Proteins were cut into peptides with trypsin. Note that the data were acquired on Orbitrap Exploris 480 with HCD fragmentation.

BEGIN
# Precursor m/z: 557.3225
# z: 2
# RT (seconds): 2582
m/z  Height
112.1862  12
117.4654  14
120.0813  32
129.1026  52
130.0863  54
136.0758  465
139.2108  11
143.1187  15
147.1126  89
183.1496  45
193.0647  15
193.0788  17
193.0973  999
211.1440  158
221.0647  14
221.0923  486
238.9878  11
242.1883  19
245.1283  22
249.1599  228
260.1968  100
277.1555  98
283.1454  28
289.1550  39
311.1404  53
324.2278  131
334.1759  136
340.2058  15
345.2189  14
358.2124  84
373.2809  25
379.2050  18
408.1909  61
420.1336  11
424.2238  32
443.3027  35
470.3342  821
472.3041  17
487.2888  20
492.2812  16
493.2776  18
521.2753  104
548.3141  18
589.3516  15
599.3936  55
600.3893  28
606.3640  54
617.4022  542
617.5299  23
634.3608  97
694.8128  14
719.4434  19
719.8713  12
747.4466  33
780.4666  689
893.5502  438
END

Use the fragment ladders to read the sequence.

From precursor m/z 557.3225 and charge 2+, the neutral mass comes to 1112.630 Da.

y ions: C-terminus first, starting mass water plus a proton (19.018):
y1 147.1126: +128.0948 = K
y2 260.1968: +113.0842 = L/I
y3 373.2809: +113.0841 = L/I
y4 470.3342: +97.0533 = P
y5 617.4022: +147.0680 = F
y6 780.4666: +163.0644 = Y
y7 893.5502: +113.0836 = L/I
Delta mass, final y ion to intact peptide (MH+): 220.09 = a gap consistent with G + Y

b ions in order from the N-terminus, measured from a proton (1.007):
b2 221.0923: +220.0850 = a gap consistent with G + Y
b3 334.1759: +113.0836 = L/I

These steps get as far as [220.0850]LYFPLLK, leaving the gaps open. L is written for L/I.

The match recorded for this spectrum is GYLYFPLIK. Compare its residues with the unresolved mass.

220.0850: GY, 220.085 by calculation
The whole peptide comes to 1112.627 Da, against 1112.630 measured.

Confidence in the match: 99%
Fragment ions: imm. F = 120.08, y1-H2O = 129.10, y1-NH3 = 130.09, imm. Y = 136.08, y1 = 147.11, int(PL-CO) = 183.15, a2 = 193.10, int(PL) = 211.14, b2 = 221.09, y2-H2O = 242.19, int(FP) = 245.13, int(YL-CO) = 249.16, y2 = 260.20, int(YL) = 277.16, int(YF-CO) = 283.15, int(YF) = 311.14, int(PLI) = 324.23, b3 = 334.18, int(FPL) = 358.21, y3 = 373.28, int(YFP) = 408.19, int(LYF) = 424.22, y4 = 470.33, int(LYFP) = 521.28, parent-H2O²⁺ = 548.31, y5 = 617.40, y6 = 780.47, y7 = 893.55